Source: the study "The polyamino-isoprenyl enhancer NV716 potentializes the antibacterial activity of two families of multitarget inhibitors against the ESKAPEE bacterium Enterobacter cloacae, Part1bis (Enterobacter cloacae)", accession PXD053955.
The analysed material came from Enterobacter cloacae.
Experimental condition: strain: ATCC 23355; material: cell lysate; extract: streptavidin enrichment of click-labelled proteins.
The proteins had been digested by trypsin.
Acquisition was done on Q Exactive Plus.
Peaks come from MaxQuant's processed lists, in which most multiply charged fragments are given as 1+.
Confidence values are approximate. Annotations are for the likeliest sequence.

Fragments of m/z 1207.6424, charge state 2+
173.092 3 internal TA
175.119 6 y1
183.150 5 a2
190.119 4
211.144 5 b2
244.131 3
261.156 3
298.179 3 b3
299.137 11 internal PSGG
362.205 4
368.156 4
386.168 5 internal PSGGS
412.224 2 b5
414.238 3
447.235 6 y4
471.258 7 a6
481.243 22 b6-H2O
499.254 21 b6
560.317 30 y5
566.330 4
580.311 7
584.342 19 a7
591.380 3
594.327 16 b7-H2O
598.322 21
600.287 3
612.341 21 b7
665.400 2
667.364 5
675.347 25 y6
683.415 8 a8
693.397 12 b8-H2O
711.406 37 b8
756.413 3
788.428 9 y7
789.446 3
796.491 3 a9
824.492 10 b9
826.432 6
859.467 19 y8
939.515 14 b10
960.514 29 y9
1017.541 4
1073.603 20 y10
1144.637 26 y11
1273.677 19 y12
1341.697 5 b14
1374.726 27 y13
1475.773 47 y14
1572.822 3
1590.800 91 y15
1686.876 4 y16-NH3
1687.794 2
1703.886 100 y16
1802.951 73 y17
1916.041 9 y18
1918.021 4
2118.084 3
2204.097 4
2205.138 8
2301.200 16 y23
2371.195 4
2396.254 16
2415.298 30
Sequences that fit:
1. LPSGGSIVIDTTEALTAIDINSAR - 0.99
Mods: none
Molecular formula: C103H176N28O38
Calculated monoisotopic mass: 2413.2700 Da
Precursor error: +0.1 ppm
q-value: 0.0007
Precursor neutral mass: 2413.270 Da